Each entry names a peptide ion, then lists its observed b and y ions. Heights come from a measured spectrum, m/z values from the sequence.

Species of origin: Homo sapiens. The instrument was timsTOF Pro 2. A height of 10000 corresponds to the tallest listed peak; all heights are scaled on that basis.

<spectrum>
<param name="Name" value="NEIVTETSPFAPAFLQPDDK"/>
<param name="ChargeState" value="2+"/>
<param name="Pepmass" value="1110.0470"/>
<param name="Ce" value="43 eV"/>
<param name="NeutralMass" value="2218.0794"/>
<peak_list>
<ion MZ="244.093" y="3210" annotation="b2"/>
<ion MZ="357.177" y="2214" annotation="b3"/>
<ion MZ="456.245" y="5757" annotation="b4"/>
<ion MZ="474.219" y="10000" annotation="y4"/>
<ion MZ="557.293" y="2510" annotation="b5"/>
<ion MZ="602.278" y="2693" annotation="y5"/>
<ion MZ="686.336" y="4871" annotation="b6"/>
<ion MZ="715.362" y="5352" annotation="y6"/>
<ion MZ="787.383" y="7861" annotation="b7"/>
<ion MZ="862.430" y="369" annotation="y7"/>
<ion MZ="874.415" y="2435" annotation="b8"/>
<ion MZ="933.468" y="2140" annotation="y8"/>
<ion MZ="1030.520" y="5425" annotation="y9"/>
<ion MZ="1101.557" y="2769" annotation="y10"/>
<ion MZ="1118.536" y="406" annotation="b10"/>
<ion MZ="1189.573" y="3137" annotation="b11"/>
<ion MZ="1248.626" y="2693" annotation="y11"/>
<ion MZ="1345.679" y="3357" annotation="y12"/>
<ion MZ="1432.711" y="1476" annotation="y13"/>
<ion MZ="1533.758" y="369" annotation="y14"/>
<ion MZ="1617.816" y="1660" annotation="b15"/>
<ion MZ="1662.801" y="369" annotation="y15"/>
</peak_list>
</spectrum>

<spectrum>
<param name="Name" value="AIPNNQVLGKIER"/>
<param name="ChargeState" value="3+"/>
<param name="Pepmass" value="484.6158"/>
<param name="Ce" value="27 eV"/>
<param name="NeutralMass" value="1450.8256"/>
<peak_list>
<ion MZ="301.685" y="1899" annotation="y5++"/>
<ion MZ="304.162" y="1871" annotation="y2"/>
<ion MZ="358.227" y="1956" annotation="y6++"/>
<ion MZ="417.246" y="1927" annotation="y3"/>
<ion MZ="510.267" y="1927" annotation="b5"/>
<ion MZ="528.812" y="1704" annotation="y9++"/>
<ion MZ="545.341" y="782" annotation="y4"/>
<ion MZ="585.833" y="3574" annotation="y10++"/>
<ion MZ="602.362" y="6343" annotation="y5"/>
<ion MZ="634.359" y="10000" annotation="y11++"/>
<ion MZ="715.446" y="1760" annotation="y6"/>
<ion MZ="814.515" y="1089" annotation="y7"/>
<ion MZ="942.573" y="1312" annotation="y8"/>
<ion MZ="1056.616" y="1201" annotation="y9"/>
<ion MZ="1170.659" y="1453" annotation="y10"/>
</peak_list>
</spectrum>

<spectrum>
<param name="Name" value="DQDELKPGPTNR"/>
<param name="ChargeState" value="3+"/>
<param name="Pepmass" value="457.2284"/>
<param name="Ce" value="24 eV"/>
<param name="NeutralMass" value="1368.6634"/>
<peak_list>
<ion MZ="321.172" y="10000" annotation="y6++"/>
<ion MZ="359.120" y="8276" annotation="b3"/>
<ion MZ="544.284" y="1897" annotation="y5"/>
<ion MZ="563.796" y="8965" annotation="y10++"/>
<ion MZ="641.337" y="7241" annotation="y6"/>
<ion MZ="769.432" y="3965" annotation="y7"/>
</peak_list>
</spectrum>

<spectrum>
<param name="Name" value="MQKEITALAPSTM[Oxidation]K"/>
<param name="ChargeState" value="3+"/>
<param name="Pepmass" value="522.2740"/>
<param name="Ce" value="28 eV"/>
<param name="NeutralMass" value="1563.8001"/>
<peak_list>
<ion MZ="260.106" y="1321" annotation="b2"/>
<ion MZ="290.144" y="1904" annotation="y5++"/>
<ion MZ="294.148" y="806" annotation="y2"/>
<ion MZ="366.191" y="1218" annotation="b6++"/>
<ion MZ="395.196" y="2041" annotation="y3"/>
<ion MZ="401.710" y="2161" annotation="b7++"/>
<ion MZ="458.252" y="1235" annotation="b8++"/>
<ion MZ="482.228" y="1029" annotation="y4"/>
<ion MZ="517.244" y="1183" annotation="b4"/>
<ion MZ="542.297" y="927" annotation="b10++"/>
<ion MZ="579.281" y="10000" annotation="y5"/>
<ion MZ="630.328" y="909" annotation="b5"/>
<ion MZ="636.337" y="806" annotation="b12++"/>
<ion MZ="650.318" y="3945" annotation="y6"/>
<ion MZ="653.358" y="858" annotation="y12++"/>
<ion MZ="709.855" y="395" annotation="b13++"/>
<ion MZ="717.387" y="1166" annotation="y13++"/>
<ion MZ="731.376" y="892" annotation="b6"/>
<ion MZ="763.402" y="1270" annotation="y7"/>
<ion MZ="802.413" y="3140" annotation="b7"/>
<ion MZ="834.439" y="600" annotation="y8"/>
<ion MZ="915.497" y="1183" annotation="b8"/>
<ion MZ="935.487" y="395" annotation="y9"/>
<ion MZ="986.534" y="1287" annotation="b9"/>
</peak_list>
</spectrum>

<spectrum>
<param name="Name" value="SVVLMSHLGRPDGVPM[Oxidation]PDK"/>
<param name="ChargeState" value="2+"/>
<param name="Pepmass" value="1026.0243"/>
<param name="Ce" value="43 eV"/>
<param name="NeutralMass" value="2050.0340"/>
<peak_list>
<ion MZ="359.193" y="10000" annotation="y3"/>
<ion MZ="530.301" y="7866" annotation="b5"/>
<ion MZ="603.281" y="7598" annotation="y5"/>
<ion MZ="759.371" y="4934" annotation="y7"/>
<ion MZ="867.476" y="1733" annotation="b8"/>
<ion MZ="1080.598" y="8135" annotation="b10"/>
<ion MZ="1434.716" y="3601" annotation="y13"/>
<ion MZ="1448.768" y="1466" annotation="b14"/>
<ion MZ="1521.748" y="9868" annotation="y14"/>
<ion MZ="1692.856" y="5200" annotation="b16"/>
</peak_list>
</spectrum>

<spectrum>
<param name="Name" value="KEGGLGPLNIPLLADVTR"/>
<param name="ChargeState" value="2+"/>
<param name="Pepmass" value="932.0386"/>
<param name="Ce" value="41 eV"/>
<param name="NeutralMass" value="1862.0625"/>
<peak_list>
<ion MZ="561.299" y="10000" annotation="y5"/>
<ion MZ="866.473" y="4204" annotation="b9"/>
<ion MZ="884.520" y="4546" annotation="y8"/>
<ion MZ="979.557" y="2727" annotation="b10"/>
<ion MZ="997.604" y="1250" annotation="y9"/>
<ion MZ="1111.647" y="1250" annotation="y10"/>
<ion MZ="1378.805" y="5566" annotation="y13"/>
</peak_list>
</spectrum>

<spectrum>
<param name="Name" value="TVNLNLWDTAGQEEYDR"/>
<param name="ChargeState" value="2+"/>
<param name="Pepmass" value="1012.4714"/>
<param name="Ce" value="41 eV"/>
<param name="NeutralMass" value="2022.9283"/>
<peak_list>
<ion MZ="290.146" y="1970" annotation="y2"/>
<ion MZ="315.166" y="4016" annotation="b3"/>
<ion MZ="428.250" y="6060" annotation="b4"/>
<ion MZ="453.209" y="6440" annotation="y3"/>
<ion MZ="542.293" y="8032" annotation="b5"/>
<ion MZ="582.252" y="4470" annotation="y4"/>
<ion MZ="655.377" y="9316" annotation="b6"/>
<ion MZ="711.294" y="7651" annotation="y5"/>
<ion MZ="839.353" y="4395" annotation="y6"/>
<ion MZ="841.457" y="2954" annotation="b7"/>
<ion MZ="896.374" y="10000" annotation="y7"/>
<ion MZ="956.484" y="5381" annotation="b8"/>
<ion MZ="967.412" y="2727" annotation="y8"/>
<ion MZ="1057.531" y="4395" annotation="b9"/>
<ion MZ="1068.459" y="3257" annotation="y9"/>
<ion MZ="1128.568" y="6514" annotation="b10"/>
<ion MZ="1183.486" y="5605" annotation="y10"/>
<ion MZ="1185.590" y="1666" annotation="b11"/>
<ion MZ="1369.566" y="4016" annotation="y11"/>
<ion MZ="1442.691" y="4167" annotation="b13"/>
<ion MZ="1482.650" y="1666" annotation="y12"/>
<ion MZ="1571.734" y="3408" annotation="b14"/>
</peak_list>
</spectrum>

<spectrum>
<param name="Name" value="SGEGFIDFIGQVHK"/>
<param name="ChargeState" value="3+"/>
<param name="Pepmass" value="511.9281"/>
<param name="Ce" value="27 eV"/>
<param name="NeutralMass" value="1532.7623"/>
<peak_list>
<ion MZ="274.103" y="3303" annotation="b3"/>
<ion MZ="284.172" y="3533" annotation="y2"/>
<ion MZ="284.664" y="5186" annotation="y5++"/>
<ion MZ="383.240" y="4678" annotation="y3"/>
<ion MZ="414.740" y="4587" annotation="y7++"/>
<ion MZ="472.253" y="4358" annotation="y8++"/>
<ion MZ="478.193" y="4128" annotation="b5"/>
<ion MZ="511.299" y="1514" annotation="y4"/>
<ion MZ="528.795" y="5229" annotation="y9++"/>
<ion MZ="568.320" y="4863" annotation="y5"/>
<ion MZ="591.277" y="2202" annotation="b6"/>
<ion MZ="602.330" y="3164" annotation="y10++"/>
<ion MZ="630.840" y="10000" annotation="y11++"/>
<ion MZ="681.404" y="3074" annotation="y6"/>
<ion MZ="694.336" y="2339" annotation="b13++"/>
<ion MZ="695.362" y="3853" annotation="y12++"/>
<ion MZ="706.304" y="3350" annotation="b7"/>
<ion MZ="723.872" y="5596" annotation="y13++"/>
<ion MZ="828.473" y="3440" annotation="y7"/>
<ion MZ="853.373" y="2385" annotation="b8"/>
<ion MZ="943.500" y="4036" annotation="y8"/>
<ion MZ="966.457" y="459" annotation="b9"/>
<ion MZ="1023.478" y="2708" annotation="b10"/>
<ion MZ="1056.584" y="2615" annotation="y9"/>
<ion MZ="1203.652" y="1101" annotation="y10"/>
</peak_list>
</spectrum>

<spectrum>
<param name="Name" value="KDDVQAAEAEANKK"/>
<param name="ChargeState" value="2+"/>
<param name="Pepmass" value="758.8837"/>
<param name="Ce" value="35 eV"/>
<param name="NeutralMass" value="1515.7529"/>
<peak_list>
<ion MZ="244.129" y="3479" annotation="b2"/>
<ion MZ="275.208" y="3416" annotation="y2"/>
<ion MZ="359.156" y="3975" annotation="b3"/>
<ion MZ="389.251" y="4597" annotation="y3"/>
<ion MZ="458.225" y="4597" annotation="b4"/>
<ion MZ="460.288" y="6772" annotation="y4"/>
<ion MZ="586.283" y="6025" annotation="b5"/>
<ion MZ="589.330" y="3230" annotation="y5"/>
<ion MZ="657.320" y="4348" annotation="b6"/>
<ion MZ="660.367" y="4038" annotation="y6"/>
<ion MZ="728.357" y="5654" annotation="b7"/>
<ion MZ="789.410" y="3230" annotation="y7"/>
<ion MZ="857.400" y="4597" annotation="b8"/>
<ion MZ="860.447" y="5776" annotation="y8"/>
<ion MZ="928.437" y="745" annotation="b9"/>
<ion MZ="931.484" y="4348" annotation="y9"/>
<ion MZ="1057.480" y="2732" annotation="b10"/>
<ion MZ="1059.543" y="10000" annotation="y10"/>
<ion MZ="1128.517" y="5342" annotation="b11"/>
<ion MZ="1158.611" y="3914" annotation="y11"/>
<ion MZ="1242.560" y="2981" annotation="b12"/>
<ion MZ="1273.638" y="1863" annotation="y12"/>
<ion MZ="1370.655" y="2484" annotation="b13"/>
<ion MZ="1388.665" y="683" annotation="y13"/>
</peak_list>
</spectrum>